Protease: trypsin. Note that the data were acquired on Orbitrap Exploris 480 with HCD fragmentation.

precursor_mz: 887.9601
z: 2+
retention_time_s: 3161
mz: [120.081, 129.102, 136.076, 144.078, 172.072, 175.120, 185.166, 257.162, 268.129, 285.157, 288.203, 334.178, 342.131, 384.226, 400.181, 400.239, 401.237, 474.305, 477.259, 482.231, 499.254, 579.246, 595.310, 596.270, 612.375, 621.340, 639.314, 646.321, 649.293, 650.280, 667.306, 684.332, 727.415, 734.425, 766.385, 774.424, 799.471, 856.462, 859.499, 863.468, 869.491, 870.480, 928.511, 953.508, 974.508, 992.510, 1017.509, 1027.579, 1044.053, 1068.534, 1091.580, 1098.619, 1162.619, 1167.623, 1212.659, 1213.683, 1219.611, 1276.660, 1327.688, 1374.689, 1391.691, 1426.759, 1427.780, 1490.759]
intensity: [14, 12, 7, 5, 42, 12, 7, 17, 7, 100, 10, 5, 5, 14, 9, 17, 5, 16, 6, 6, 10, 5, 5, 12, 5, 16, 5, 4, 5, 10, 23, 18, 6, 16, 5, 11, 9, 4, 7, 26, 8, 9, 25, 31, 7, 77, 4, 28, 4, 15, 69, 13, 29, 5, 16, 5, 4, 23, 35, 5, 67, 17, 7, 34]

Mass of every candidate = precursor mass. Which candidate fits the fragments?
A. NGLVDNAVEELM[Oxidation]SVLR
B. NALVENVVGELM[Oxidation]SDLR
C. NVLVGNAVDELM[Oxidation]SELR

A, sequence NGLVDNAVEELM[Oxidation]SVLR.

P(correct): 99%
Assigned peaks: 285.157 is b3, 992.510 is y8, 1091.580 is y9, 1391.691 is y12, 172.072 is b2, 1327.688 is y12-CH4SO, 1490.759 is y13, 1162.619 is y10, 1027.579 is y9-CH4SO, 863.468 is y7, 928.511 is y8-CH4SO, 667.306 is b7-NH3, 1276.660 is y11, 684.332 is b7, 257.162 is a3, 1426.759 is y13-CH4SO, 1212.659 is y11-CH4SO, 734.425 is y6, 474.305 is y4, 621.340 is y5, 384.226 is b4, 1098.619 is y10-CH4SO, 175.120 is y1, 596.270 is b6-NH3, 288.203 is y2, 499.254 is b5, 400.181 is VDNA internal, 799.471 is y7-CH4SO, 268.129 is b3-NH3, 974.508 is y8-H2O, 144.078 is a2
Looks chimeric with: SSTGPNFLVNLSQFVDPEDIVPGAR (3+, m/z 887.12): 727.415 is y7, 953.508 is y9, 1017.509 is b10, 1068.534 is y10